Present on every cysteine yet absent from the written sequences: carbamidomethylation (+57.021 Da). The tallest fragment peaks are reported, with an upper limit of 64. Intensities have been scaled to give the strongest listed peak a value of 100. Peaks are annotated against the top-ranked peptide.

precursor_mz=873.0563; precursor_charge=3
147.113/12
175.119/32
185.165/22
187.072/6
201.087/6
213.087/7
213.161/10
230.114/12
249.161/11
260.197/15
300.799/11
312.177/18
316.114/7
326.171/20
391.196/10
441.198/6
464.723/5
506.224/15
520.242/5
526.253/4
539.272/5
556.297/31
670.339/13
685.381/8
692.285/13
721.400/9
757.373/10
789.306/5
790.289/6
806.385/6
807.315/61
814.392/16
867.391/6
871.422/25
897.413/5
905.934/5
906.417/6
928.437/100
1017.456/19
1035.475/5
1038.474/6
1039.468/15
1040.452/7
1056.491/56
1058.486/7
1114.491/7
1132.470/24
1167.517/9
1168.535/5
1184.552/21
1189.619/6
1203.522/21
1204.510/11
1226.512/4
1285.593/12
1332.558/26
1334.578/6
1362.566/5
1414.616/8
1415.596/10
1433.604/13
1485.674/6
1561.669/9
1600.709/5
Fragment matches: y1 at 175.119, y2 at 312.177, y4 at 556.297, y5 at 670.339, y6 at 757.373, y7 at 814.392, y8 at 871.422, y9 at 928.437, y9^2 at 464.723, y10 at 1056.491, y11 at 1184.552, y12 at 1285.593, y14 at 1485.674, y15 at 1600.709, y17^2 at 905.934, b3 at 391.196, b4 at 506.224, b6 at 692.285, b7 at 807.315, b9 at 1017.456, b10 at 1132.470, b11 at 1203.522, b12 at 1332.558, b13 at 1433.604, b14 at 1561.669, y4-17 at 539.272, y10-18 at 1038.474, y10-17 at 1039.468, y10-17^2 at 520.242, y11-17 at 1167.517, y17-17^2 at 897.413, b7-18 at 789.306, b7-17 at 790.289, b13-18 at 1415.596, precursor-17^3 at 867.391, int. GE at 187.072, int. AE at 201.087, int. DP at 213.087, int. TQ at 230.114, int. DAE at 316.114, int. DPL at 326.171, int. DPLD at 441.198, int. PLDAE at 526.253
Putative IDs:
1) KFDDGEDPLDAETQQGGGSNPFHR - confident, 99%
Modified residues: none
Chemical formula: C110H161N33O42
Monoisotopic mass: 2616.1477 Da
Precursor mass error: -0.2 ppm
Explained intensity: 80%
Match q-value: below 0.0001
Taxon: Rattus norvegicus
Residues the ladder does not order: K1-D3, G5-E6, P8-L9, P21-F22

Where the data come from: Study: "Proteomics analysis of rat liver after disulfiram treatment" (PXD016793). This sample is of Rattus norvegicus origin. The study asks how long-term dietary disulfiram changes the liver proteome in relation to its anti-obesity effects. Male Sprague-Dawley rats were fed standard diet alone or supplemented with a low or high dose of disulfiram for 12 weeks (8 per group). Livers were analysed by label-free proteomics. Experimental condition: strain: Sprague-Dawley; material: liver; treatment: disulfiram; dose: 100 mg/kg body weight; medium: standard diet; time: 12 weeks. Enzyme: trypsin. Fragmentation: HCD; instrument: Q Exactive.